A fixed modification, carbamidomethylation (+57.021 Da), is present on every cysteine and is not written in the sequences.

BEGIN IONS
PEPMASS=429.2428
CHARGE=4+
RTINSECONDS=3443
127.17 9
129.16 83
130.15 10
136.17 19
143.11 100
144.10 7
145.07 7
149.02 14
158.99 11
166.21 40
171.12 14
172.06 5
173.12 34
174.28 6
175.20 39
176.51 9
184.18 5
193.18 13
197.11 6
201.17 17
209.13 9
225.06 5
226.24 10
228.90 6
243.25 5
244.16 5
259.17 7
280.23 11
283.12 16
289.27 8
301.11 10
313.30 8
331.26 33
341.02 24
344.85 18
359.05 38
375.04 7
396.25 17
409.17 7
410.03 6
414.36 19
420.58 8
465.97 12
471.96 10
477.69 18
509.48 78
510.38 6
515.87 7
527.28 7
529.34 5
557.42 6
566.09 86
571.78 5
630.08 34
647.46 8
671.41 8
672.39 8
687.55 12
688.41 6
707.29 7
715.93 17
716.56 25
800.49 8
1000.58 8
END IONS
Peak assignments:
143.11	a2
166.21	y2(2+)
171.12	b2
175.20	y1
280.23	y4(2+)
313.30	y2-H2O or a4
331.26	y2
344.85	y5(2+)
465.97	y7(2+)
477.69	y12(3+)
509.48	y8(2+)
566.09	y9(2+)
630.08	y10(2+)
671.41	y5-NH3
687.55	y11(2+)
715.93	y12(2+)
800.49	y6-NH3
Proposed sequence: GLIGDKLSLEELDRR
Posterior probability: 99%
Calculated mass: 1712.9421 Da
Precursor error: -0.0 ppm
Share of listed intensity explained: 49%
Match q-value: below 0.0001
Protein's organism: Mycolicibacterium smegmatis
Measured neutral mass: 1712.942 Da

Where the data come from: The sample was sourced from Mycolicibacterium smegmatis. The sample: material: whole cells; medium: Middlebrook 7H9; time: mid-exponential phase (OD600 0.8); genotype: wild type. The digest was prepared with trypsin. Spectra from Orbitrap Fusion. Expect fragment mass errors of up to 0.5 m/z.